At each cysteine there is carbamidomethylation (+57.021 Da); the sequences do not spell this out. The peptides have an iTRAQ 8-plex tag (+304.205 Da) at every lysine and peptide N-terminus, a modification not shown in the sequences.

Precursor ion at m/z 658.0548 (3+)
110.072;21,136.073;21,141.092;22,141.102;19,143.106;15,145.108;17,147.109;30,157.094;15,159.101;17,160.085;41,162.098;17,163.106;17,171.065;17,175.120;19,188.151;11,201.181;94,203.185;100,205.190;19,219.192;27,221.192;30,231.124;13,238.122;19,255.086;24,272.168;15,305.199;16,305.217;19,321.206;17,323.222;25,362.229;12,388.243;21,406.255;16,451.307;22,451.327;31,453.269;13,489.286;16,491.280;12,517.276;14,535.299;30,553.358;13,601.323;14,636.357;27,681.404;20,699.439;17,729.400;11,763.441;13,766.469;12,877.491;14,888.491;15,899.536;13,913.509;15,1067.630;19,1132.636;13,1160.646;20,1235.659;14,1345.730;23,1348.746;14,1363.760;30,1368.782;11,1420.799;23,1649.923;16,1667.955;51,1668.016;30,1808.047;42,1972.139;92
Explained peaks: y3 699.439 | y5 899.536 | y7 1067.630 | b1 406.255 | b2 535.299 | b5^2+ 453.269 | b8 1160.646 | b10 1420.799 | b5-17 888.491
Possible sequences: {"TETIRPASIFTK": "90%"}
Theoretical neutral mass: 1971.1614 Da; Mass error: -9.6 ppm; Explained intensity: 11%; Source protein: Carnitine O-palmitoyltransferase 2, mitochondrial (Cpt2, P52825); Location: 499-510; Order taken from the database: T3-R5, P6-A7, T11-K12

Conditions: Biological source: Mus musculus. Sample conditions: material: cultured fibroblast cells; time: 24 h treatment; medium: DMEM with 10% fetal bovine serum; mixed in run: normal NIH-3T3 and Ras-transformed NIH-3T3 cells treated with vehicle (DMSO), geldanamycin, PU-H71 or pochoxime A. Proteins were digested with trypsin. Tandem mass spectra were obtained on TripleTOF 5600.